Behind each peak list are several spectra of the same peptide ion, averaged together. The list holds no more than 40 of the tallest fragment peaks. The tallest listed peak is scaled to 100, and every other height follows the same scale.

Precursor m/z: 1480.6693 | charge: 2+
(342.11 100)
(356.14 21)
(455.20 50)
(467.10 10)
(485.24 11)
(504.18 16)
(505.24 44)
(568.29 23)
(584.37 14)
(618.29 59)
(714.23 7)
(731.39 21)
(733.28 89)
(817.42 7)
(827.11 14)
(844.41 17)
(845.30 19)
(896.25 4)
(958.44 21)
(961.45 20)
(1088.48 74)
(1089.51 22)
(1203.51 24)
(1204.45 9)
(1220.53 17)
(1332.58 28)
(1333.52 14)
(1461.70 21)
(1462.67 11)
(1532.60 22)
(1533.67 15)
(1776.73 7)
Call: IVEILEM[+15.9949]NPEDEAEEDGANIDLDSQR 0.99
Modified residues: oxidation on M7 | Molecular formula: C121H194N32O52S | Calculated monoisotopic mass: 2959.3241 Da | Intensity explained: 81%
Fragment annotation: b3 (342.11), y6 (733.28), y10 (1088.48), y5 (618.29), b4 (455.20), y4 (505.24), y12 (1332.58), y11 (1203.51), b5 (568.29), y10 isotope (1089.51), y14 (1532.60), y13 (1461.70), b8 (958.44), y13^2 (731.39), b7 (844.41), y14 isotope (1533.67), y12 isotope (1333.52), y13 isotope (1462.67), y11 isotope (1204.45), y16 (1776.73)

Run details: Organism(s): Zea mays. Method used for fragmentation: HCD. Fragment masses are of low resolution, good to about 0.5 m/z.